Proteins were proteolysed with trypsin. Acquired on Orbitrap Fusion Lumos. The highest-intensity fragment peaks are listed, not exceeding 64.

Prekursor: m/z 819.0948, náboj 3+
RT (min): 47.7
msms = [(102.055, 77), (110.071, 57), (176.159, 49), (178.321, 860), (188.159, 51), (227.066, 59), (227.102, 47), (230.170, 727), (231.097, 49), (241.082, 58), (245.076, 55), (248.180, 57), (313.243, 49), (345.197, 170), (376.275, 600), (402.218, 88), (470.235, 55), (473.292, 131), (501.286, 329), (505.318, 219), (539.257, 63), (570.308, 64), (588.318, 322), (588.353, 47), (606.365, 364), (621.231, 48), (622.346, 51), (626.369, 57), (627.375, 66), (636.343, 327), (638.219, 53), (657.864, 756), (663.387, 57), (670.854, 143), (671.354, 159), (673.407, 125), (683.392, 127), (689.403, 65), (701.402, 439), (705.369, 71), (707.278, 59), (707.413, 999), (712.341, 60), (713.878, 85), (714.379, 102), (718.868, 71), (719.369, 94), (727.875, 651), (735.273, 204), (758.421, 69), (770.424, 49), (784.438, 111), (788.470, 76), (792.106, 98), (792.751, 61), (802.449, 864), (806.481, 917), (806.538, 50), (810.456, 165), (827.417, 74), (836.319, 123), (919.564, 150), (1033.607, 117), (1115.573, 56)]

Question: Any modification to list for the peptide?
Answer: Yes, a TMT 6/10/11-plex tag on the N-terminus, trioxidation on C11 and a TMT 6/10/11-plex tag on K18.

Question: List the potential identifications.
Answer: [TMT6plex]-DGVSITPSERC[Trioxidation]NIVTTEK[TMT6plex] [90%]

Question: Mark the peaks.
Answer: y(1) +K[TMT6plex] (376.275), y(2) +E (505.318), y(3) +T (606.365), y(4) +T (707.413), y(5) +V (806.481), y(6) +I (919.564), y(7) +N (1033.607), y(9)++ +RC[Trioxidation] (670.854), y(12)++ +PSE (827.417), b(1) +[TMT6plex]-D (345.197), b(2) +G (402.218), b(3) +V (501.286), b(4) +S (588.318), b(5) +I (701.402), b(6) +T (802.449), b(9) +PSE (1115.573), b(10)++ +R (636.343), y(3)-H2O (588.353), y(4)-H2O (689.403), y(5)-H2O (788.470), b(4)-H2O (570.308), b(5)-H2O (683.392), b(6)-H2O (784.438), a(3) (473.292), a(5) (673.407), int(TE) (231.097), int(PSER) (470.235), int(PSERC[Trioxidation]) (621.231), int(PSERC[Trioxidation]N) (735.273), imm E (102.055), whole tag (230.170), y(9)++ M+1 (671.354)

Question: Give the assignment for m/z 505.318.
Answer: For m/z 505.318, the assignment is y(2): the last 2 residues (EK), charge 1+.

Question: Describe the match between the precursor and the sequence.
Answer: The error is -2.1 ppm, given a calculated m/z of 819.0965.